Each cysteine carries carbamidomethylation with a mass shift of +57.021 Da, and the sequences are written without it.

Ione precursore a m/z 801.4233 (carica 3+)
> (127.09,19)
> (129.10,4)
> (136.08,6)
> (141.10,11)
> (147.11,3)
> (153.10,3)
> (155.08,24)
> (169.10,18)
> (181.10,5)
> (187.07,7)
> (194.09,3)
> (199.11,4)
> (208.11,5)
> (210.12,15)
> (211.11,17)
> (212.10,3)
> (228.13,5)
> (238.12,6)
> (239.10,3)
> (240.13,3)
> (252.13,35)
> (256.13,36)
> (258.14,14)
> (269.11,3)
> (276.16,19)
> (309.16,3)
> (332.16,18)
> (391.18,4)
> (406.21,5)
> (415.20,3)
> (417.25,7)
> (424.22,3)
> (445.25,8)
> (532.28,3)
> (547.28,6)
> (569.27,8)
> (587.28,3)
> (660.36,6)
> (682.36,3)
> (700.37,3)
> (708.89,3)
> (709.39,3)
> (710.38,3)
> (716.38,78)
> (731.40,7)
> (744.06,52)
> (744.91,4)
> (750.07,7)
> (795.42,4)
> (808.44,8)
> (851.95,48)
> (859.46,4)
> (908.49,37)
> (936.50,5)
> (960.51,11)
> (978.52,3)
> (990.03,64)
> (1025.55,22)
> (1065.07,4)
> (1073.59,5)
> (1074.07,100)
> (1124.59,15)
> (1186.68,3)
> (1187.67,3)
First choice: GPTPAYLSQATELITQALRDEK
ID confidence: 99%
Other possibilities: -
Modified residues: none
Monoisotopic mass: 2401.2489 Da
Precursor error: -0.3 ppm
Cleavages seen: 18 of 21
Assignments: 127.09 (a2), 129.10 (y1-18), 136.08 (Imm-Y), 141.10 (int(PA-28)), 147.11 (y1), 155.08 (b2), 169.10 (int(PA)), 181.10 (int(PT-18)), 199.11 (int(PT)), 228.13 (a3), 238.12 (b3-18), 256.13 (b3), 258.14 (y2-18), 276.16 (y2), 332.16 (int(PAY)), 391.18 (y3), 406.21 (b5-18), 424.22 (b5), 445.25 (int(PAYL)), 532.28 (int(PAYLS)), 547.28 (y4), 569.27 (b6-18), 587.28 (b6), 660.36 (y5), 682.36 (b7-18), 700.37 (b7), 708.89 (y12^2+), 709.39 (y12^2+ 13C), 716.38 (y19^3+), 731.40 (y6), 750.07 (y20^3+), 795.42 (precursor-18^3+), 808.44 (y14^2+), 851.95 (y15^2+), 859.46 (y7), 908.49 (y16^2+), 960.51 (y8), 990.03 (y17^2+), 1025.55 (y18^2+), 1065.07 (y19-18^2+), 1073.59 (y9), 1074.07 (y19^2+), 1124.59 (y20^2+), 1186.68 (y10)

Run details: The sample is from Homo sapiens. Fragmentation used: HCD.